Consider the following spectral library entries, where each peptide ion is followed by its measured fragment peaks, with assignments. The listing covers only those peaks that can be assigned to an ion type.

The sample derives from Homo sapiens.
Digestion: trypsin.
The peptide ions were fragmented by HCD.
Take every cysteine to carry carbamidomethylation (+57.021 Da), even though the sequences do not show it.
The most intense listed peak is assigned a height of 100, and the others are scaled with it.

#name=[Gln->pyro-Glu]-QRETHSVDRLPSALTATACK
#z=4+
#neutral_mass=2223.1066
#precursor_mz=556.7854
│ peak │ m/z │ Relative intensity │ assignment │
│ 1 │ 110.072 │ 40.37 │ immonium H │
│ 2 │ 129.103 │ 75.54 │ y1-H2O │
│ 3 │ 130.087 │ 37.42 │ y1-NH3 │
│ 4 │ 133.043 │ 68.16 │ immonium C(cam) │
│ 5 │ 147.113 │ 69.47 │ y1 │
│ 6 │ 256.129 │ 12.19 │ internal PSA │
│ 7 │ 268.140 │ 11.49 │ b2 │
│ 8 │ 289.133 │ 17.65 │ y2-H2O │
│ 9 │ 307.144 │ 84.89 │ y2 │
│ 10 │ 378.181 │ 42.38 │ y3 │
│ 11 │ 479.230 │ 77.62 │ y4 │
│ 12 │ 498.231 │ 15.34 │ b4 │
│ 13 │ 550.269 │ 73.67 │ y5 │
│ 14 │ 635.289 │ 12.09 │ b5 │
│ 15 │ 651.314 │ 100.00 │ y6 │
│ 16 │ 730.864 │ 20.89 │ b13++ │
│ 17 │ 764.404 │ 15.25 │ y7 │
│ 18 │ 787.408 │ 12.96 │ b14++ │
│ 19 │ 936.416 │ 14.48 │ b8 │
//
P(correct): 99%

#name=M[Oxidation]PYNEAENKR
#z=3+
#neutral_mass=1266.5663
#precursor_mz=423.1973
│ peak │ m/z │ Relative intensity │ assignment │
│ 1 │ 136.076 │ 11.53 │ immonium Y │
│ 2 │ 175.119 │ 56.27 │ y1 │
│ 3 │ 181.098 │ 27.12 │ b2-CH4SO │
│ 4 │ 200.620 │ 4.55 │ y3-NH3++ │
│ 5 │ 209.133 │ 29.90 │ y3++ │
│ 6 │ 216.099 │ 6.20 │ internal NE-CO │
│ 7 │ 226.084 │ 7.96 │ internal NE-H2O │
│ 8 │ 233.129 │ 33.71 │ internal PY-CO │
│ 9 │ 244.094 │ 8.48 │ internal NE │
│ 10 │ 261.126 │ 5.18 │ internal PY │
│ 11 │ 264.649 │ 25.03 │ y4-H2O++ │
│ 12 │ 278.115 │ 8.80 │ internal YN │
│ 13 │ 286.192 │ 5.55 │ y2-NH3 │
│ 14 │ 303.215 │ 12.14 │ y2 │
│ 15 │ 309.174 │ 48.22 │ y5++ │
│ 16 │ 364.689 │ 29.28 │ y6-H2O++ │
│ 17 │ 373.695 │ 11.80 │ y6++ │
│ 18 │ 374.185 │ 21.51 │ y9+++ │
│ 19 │ 400.229 │ 12.27 │ y3-NH3 │
│ 20 │ 401.865 │ 73.57 │ parent-CH4SO+++ │
│ 21 │ 417.259 │ 90.63 │ y3 │
│ 22 │ 430.716 │ 45.79 │ y7++ │
│ 23 │ 458.204 │ 37.78 │ b4-CH4SO │
│ 24 │ 512.248 │ 38.82 │ y8++ │
│ 25 │ 528.290 │ 11.43 │ y4-H2O │
│ 26 │ 529.279 │ 8.05 │ y4-NH3 │
│ 27 │ 546.302 │ 100.00 │ y4 │
│ 28 │ 552.262 │ 5.80 │ y9-NH3++ │
│ 29 │ 560.776 │ 44.64 │ y9++ │
│ 30 │ 587.249 │ 74.93 │ b5-CH4SO │
│ 31 │ 617.339 │ 77.19 │ y5 │
│ 32 │ 658.287 │ 11.70 │ b6-CH4SO │
│ 33 │ 746.380 │ 28.77 │ y6 │
│ 34 │ 843.396 │ 9.04 │ y7-NH3 │
//
P(correct): 99%

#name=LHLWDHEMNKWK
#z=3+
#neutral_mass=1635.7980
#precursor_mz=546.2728
│ peak │ m/z │ Relative intensity │ assignment │
│ 1 │ 110.071 │ 50.24 │ immonium H │
│ 2 │ 129.102 │ 38.96 │ y1-H2O │
│ 3 │ 130.086 │ 15.64 │ y1-NH3 │
│ 4 │ 147.112 │ 18.82 │ y1 │
│ 5 │ 159.091 │ 27.88 │ immonium W │
│ 6 │ 223.155 │ 36.57 │ a2 │
│ 7 │ 243.146 │ 5.59 │ internal NK │
│ 8 │ 251.150 │ 100.00 │ b2 │
│ 9 │ 272.174 │ 6.65 │ internal LW-CO │
│ 10 │ 300.170 │ 4.75 │ internal LW │
│ 11 │ 333.191 │ 22.39 │ y2 │
│ 12 │ 364.233 │ 20.79 │ b3 │
│ 13 │ 401.703 │ 7.37 │ b6++ │
│ 14 │ 439.172 │ 4.48 │ internal WDH │
│ 15 │ 461.285 │ 5.27 │ y3 │
│ 16 │ 466.223 │ 7.80 │ b7++ │
│ 17 │ 486.738 │ 17.80 │ y7++ │
│ 18 │ 508.577 │ 26.64 │ y11+++ │
│ 19 │ 508.910 │ 28.25 │ y11+++ isotope │
│ 20 │ 544.253 │ 5.74 │ y8++ │
│ 21 │ 552.256 │ 12.96 │ internal HLWD │
│ 22 │ 575.332 │ 6.37 │ y4 │
│ 23 │ 628.290 │ 4.87 │ y9-H2O++ │
│ 24 │ 628.782 │ 7.22 │ y9-NH3++ │
│ 25 │ 637.292 │ 16.09 │ y9++ │
│ 26 │ 665.338 │ 8.94 │ b5 │
│ 27 │ 684.827 │ 5.99 │ y10-H2O++ │
│ 28 │ 685.324 │ 7.81 │ y10-NH3++ │
│ 29 │ 693.833 │ 31.05 │ y10++ │
│ 30 │ 706.369 │ 16.24 │ y5 │
│ 31 │ 818.384 │ 4.55 │ y6-NH3 │
│ 32 │ 835.411 │ 13.21 │ y6 │
│ 33 │ 972.472 │ 6.27 │ y7 │
│ 34 │ 1087.503 │ 7.27 │ y8 │
//
P(correct): 99%